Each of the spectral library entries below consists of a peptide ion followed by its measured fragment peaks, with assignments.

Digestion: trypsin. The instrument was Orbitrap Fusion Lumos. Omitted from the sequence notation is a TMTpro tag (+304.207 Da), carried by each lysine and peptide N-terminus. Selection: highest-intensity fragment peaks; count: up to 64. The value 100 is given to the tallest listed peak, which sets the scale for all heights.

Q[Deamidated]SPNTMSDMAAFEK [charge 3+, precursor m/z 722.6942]
206.326 = 3
219.079 = 4 = int. MS
226.810 = 6
226.825 = 44
230.170 = 10
232.177 = 5
243.432 = 3
249.123 = 6 = int. FE-CO
277.117 = 4 = int. FE
296.124 = 4
305.214 = 14 = cleaved tag
316.096 = 9 = int. MSD-H2O
323.224 = 18
334.106 = 13 = int. MSD
357.689 = 6
366.696 = 6
388.287 = 10
394.218 = 10
399.705 = 6
408.214 = 49
417.219 = 80
434.256 = 20 = b1
451.320 = 100 = y1
473.734 = 33
482.740 = 22
520.304 = 30
521.288 = 40 = b2
526.255 = 12
562.354 = 12 = y2-H2O
566.259 = 14
574.763 = 24
580.362 = 82 = y2
583.768 = 12
629.227 = 3
636.410 = 3
652.388 = 4
675.914 = 4
680.426 = 5
690.410 = 3
691.413 = 5
699.367 = 3
727.430 = 82 = y3
732.384 = 59 = b4
789.406 = 7
798.467 = 46 = y4
805.439 = 4 = a5
815.419 = 28 = b5-H2O
833.432 = 79 = b5
835.137 = 3
869.504 = 13 = y5
876.454 = 6
936.478 = 4 = a6
964.471 = 13 = b6
1051.502 = 5 = b7
1116.658 = 4
1166.529 = 45 = b8
1173.417 = 3
1297.587 = 5
Reliability: 0.85
Other contenders: QSPN[Deamidated]TMSDMAAFEK, 0.10

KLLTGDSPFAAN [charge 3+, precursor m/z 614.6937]
204.097 = 9 = y2
209.104 = 2
217.133 = 9 = int. PF-CO
226.822 = 30
230.170 = 5
238.120 = 2
242.077 = 3
245.128 = 4 = int. PF
305.214 = 7 = cleaved tag
316.166 = 4 = int. PFA
323.226 = 3
343.123 = 3
355.584 = 2
359.781 = 2
369.263 = 6 = b1++
388.289 = 4
390.303 = 2
418.299 = 6
425.805 = 11 = b2++
441.940 = 3
442.276 = 5
451.320 = 11
459.294 = 3
468.349 = 4
482.346 = 26 = b3++
502.311 = 6
522.357 = 4
532.870 = 17 = b4++
533.324 = 3
561.382 = 9 = b5++
569.894 = 5
587.403 = 2
598.389 = 3
618.894 = 63 = b6++
648.413 = 16
653.405 = 54 = b7-H2O++
662.410 = 100 = b7++
702.433 = 6
710.938 = 8 = b8++
711.439 = 14
716.461 = 4
770.473 = 14
770.974 = 16
775.962 = 3 = b9-NH3++
784.470 = 17 = b9++
784.971 = 26 = b9++ M+1
800.460 = 2
808.567 = 2
819.991 = 3 = b10++
820.490 = 6 = b10++ M+1
827.426 = 3
1067.557 = 3
1068.638 = 2
1071.576 = 5
1075.637 = 2
1076.660 = 3
1079.652 = 2
1081.661 = 5
1143.058 = 2
1168.697 = 2
1236.781 = 2 = b6
1237.398 = 2
1505.769 = 2
1844.186 = 2
Reliability: 0.99